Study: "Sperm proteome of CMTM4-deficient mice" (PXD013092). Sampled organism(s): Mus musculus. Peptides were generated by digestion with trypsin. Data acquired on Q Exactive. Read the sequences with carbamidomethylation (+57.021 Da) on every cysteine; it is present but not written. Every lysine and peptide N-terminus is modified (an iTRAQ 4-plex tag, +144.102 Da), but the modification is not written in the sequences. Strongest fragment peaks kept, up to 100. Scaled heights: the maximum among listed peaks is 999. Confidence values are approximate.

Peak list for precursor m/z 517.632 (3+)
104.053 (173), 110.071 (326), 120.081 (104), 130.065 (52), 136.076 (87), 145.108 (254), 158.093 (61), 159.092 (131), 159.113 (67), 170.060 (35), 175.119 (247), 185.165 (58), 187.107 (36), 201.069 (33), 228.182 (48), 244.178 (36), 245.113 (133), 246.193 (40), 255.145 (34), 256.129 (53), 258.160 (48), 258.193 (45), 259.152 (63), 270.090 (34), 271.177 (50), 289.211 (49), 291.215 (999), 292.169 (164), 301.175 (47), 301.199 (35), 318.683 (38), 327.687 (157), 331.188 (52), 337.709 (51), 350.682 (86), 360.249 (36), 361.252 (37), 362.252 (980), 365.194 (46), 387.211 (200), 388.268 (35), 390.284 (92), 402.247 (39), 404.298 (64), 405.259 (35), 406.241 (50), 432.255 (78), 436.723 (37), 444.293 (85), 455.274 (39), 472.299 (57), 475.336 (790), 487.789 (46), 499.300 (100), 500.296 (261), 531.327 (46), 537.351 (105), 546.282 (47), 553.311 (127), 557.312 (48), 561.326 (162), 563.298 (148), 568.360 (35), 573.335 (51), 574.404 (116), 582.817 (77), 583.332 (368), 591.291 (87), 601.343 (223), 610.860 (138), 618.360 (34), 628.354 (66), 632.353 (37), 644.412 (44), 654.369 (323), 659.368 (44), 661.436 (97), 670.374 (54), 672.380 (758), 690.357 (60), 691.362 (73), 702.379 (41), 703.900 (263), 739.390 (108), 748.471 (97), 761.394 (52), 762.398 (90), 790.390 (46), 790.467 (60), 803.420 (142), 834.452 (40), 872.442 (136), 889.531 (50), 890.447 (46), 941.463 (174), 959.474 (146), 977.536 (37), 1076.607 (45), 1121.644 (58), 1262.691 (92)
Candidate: NQLTAMSSVLAK, confident
Mods: only the fixed ones | Elemental formula: C61[13C]6H119N17[15N]2O20S | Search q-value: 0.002 | Source protein: Eukaryotic translation initiation factor 3 subunit A (Eif3a, P23116) | Residues: 521-532 | Organism: Mus musculus | Neutral mass: 1549.874 Da | Order taken from the database: none
Peak assignments:
* 104.053 = immonium M
* 145.108 = cleaved tag
* 159.113 = int(SV-CO)
* 187.107 = int(SV)
* 259.152 = b(1)
* 291.215 = y(1)
* 362.252 = y(2)
* 387.211 = b(2)
* 472.299 = a(3)
* 475.336 = y(3)
* 500.296 = b(3)
* 574.404 = y(4)
* 583.332 = b(4)-H2O
* 601.343 = b(4)
* 644.412 = y(5)-NH3
* 654.369 = b(5)-H2O
* 661.436 = y(5)
* 672.380 = b(5)
* 748.471 = y(6)
* 803.420 = b(6)
* 872.442 = b(7)-H2O
* 890.447 = b(7)
* 959.474 = b(8)-H2O